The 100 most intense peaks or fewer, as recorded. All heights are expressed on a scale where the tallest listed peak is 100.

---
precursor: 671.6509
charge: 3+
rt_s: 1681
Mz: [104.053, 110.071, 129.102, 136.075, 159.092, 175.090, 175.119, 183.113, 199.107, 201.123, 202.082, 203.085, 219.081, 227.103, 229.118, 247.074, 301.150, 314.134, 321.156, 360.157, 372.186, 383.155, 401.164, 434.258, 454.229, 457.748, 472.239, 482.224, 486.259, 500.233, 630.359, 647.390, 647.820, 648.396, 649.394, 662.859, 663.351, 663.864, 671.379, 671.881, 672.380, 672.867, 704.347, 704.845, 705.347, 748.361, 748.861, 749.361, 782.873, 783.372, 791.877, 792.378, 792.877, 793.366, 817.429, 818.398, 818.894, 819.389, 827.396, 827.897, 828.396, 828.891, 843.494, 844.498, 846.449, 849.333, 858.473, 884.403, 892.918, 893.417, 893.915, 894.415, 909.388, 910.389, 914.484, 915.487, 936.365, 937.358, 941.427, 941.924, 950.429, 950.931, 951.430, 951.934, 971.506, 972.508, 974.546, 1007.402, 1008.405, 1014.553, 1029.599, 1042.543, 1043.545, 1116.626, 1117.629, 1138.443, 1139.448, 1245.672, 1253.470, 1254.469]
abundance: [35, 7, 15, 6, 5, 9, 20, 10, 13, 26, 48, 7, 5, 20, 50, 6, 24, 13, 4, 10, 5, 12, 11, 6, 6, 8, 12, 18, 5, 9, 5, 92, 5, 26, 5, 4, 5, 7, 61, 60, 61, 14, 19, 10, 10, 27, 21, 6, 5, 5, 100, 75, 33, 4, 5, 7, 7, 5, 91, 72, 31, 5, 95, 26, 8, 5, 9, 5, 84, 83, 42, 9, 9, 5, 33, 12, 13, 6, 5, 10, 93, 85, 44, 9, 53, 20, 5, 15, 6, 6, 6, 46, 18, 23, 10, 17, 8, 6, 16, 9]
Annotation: y1 (175.119); y5 (647.390); y10^2 (647.820); y12^2 (748.361); y13^2 (791.877); y14^2 (827.396); y15^2 (892.918); y16^2 (950.429); b2 (229.118); b3 (360.157); y2-NH3 (321.156); y5-NH3 (630.359); y13-H2O^2 (782.873); y14-H2O^2 (818.398); y15-NH3^2 (884.403); y16-H2O^2 (941.427); y16-NH3^2 (941.924); a2 (201.123); internal MA-CO (175.090); internal SN (202.082); internal MA (203.085); internal DM-CO (219.081); internal DM (247.074); immonium M (104.053); immonium Y (136.075); y5 13C (648.396); y5 13C2 (649.394); y12^2 13C (748.861); y12^2 13C2 (749.361); y13-H2O^2 13C (783.372); y13^2 13C (792.378); y13^2 13C2 (792.877); y14-H2O^2 13C (818.894); y14-H2O^2 13C2 (819.389); y14^2 13C (827.897); y14^2 13C2 (828.396); y14^2 13C3 (828.891); y15^2 13C (893.417); y15^2 13C2 (893.915); y15^2 13C3 (894.415); y16^2 13C (950.931); y16^2 13C2 (951.430); y16^2 13C3 (951.934)
ID: IDMASSNMNMRDPVLYR (0.99)
Modified residues: none
Precursor error: +1.5 ppm
Share of listed intensity explained: 58%
Bond coverage: 8 of 16
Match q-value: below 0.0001
From protein: Glutamine--tRNA ligase (glnS, B2UNE7)
Taxon: Akkermansia muciniphila

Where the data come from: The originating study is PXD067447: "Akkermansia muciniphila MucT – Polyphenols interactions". Biological source: Akkermansia muciniphila ATCC BAA-835. Sample conditions: strain: MucT (ATCC BAA-835); material: cells; medium: basal medium; treatment: vehicle control; time: 21 h. The peptides come from proteins digested with trypsin. Spectra were recorded on Orbitrap Exploris 480 using HCD fragmentation.